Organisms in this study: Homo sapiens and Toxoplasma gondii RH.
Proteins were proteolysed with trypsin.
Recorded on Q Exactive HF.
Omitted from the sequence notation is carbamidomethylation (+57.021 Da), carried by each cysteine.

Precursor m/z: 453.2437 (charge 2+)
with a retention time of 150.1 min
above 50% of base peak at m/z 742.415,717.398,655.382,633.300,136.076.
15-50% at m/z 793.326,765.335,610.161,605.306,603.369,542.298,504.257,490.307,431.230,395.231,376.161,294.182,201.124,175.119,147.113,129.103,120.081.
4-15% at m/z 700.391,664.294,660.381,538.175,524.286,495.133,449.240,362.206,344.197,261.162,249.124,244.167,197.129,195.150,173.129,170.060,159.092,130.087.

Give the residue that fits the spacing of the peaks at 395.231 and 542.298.
The observed gap, 147.067, agrees with the residue mass of phenylalanine (F), 147.068.

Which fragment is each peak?
147.113 [y1], 294.182 [y2], 395.231 [y3], 542.298 [y4], 655.382 [y5], 742.415 [y6], 129.103 [y1-H2O], 130.087 [y1-NH3], 524.286 [y4-H2O], 173.129 [internal SL-CO], 201.124 [internal SL], 249.124 [internal FT], 261.162 [internal LF], 344.197 [internal LFT-H2O], 362.206 [internal LFT], 449.240 [internal SLFT], 120.081 [Imm-F], 136.076 [Imm-Y]

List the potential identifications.
YSLFTFK, probability 99%

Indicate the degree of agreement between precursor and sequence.
We calculate m/z 453.2420, so the error is +3.7 ppm.

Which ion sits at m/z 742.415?
You are looking at y6 at m/z 742.415, which corresponds to the last 6 residues (SLFTFK), charge 1+.

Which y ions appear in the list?
y1, y2, y3, y4, y5 and y6.